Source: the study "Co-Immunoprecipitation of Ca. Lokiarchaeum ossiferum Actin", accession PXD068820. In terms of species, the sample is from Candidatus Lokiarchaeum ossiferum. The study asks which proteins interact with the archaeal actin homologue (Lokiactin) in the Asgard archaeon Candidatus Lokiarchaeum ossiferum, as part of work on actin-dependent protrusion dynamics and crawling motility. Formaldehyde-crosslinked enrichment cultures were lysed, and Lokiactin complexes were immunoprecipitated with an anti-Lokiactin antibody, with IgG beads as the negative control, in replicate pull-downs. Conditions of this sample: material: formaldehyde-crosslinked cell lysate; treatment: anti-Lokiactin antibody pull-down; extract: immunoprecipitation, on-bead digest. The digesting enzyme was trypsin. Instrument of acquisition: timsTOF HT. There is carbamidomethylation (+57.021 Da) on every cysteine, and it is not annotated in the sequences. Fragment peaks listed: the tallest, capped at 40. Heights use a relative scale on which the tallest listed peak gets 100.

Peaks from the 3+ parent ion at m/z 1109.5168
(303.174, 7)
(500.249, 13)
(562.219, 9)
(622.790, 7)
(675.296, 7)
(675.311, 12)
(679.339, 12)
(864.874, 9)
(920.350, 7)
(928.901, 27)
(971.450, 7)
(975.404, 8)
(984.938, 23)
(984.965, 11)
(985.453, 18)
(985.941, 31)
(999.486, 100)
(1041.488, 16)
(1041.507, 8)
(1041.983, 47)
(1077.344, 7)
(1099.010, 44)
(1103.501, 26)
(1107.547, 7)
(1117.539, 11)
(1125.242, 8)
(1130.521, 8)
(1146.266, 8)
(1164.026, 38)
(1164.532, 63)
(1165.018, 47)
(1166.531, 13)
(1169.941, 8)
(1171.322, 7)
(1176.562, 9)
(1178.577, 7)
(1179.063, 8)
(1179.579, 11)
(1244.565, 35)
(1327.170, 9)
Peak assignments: nothing assigned
Best candidate: no reliable match
Measured neutral mass: 3325.529 Da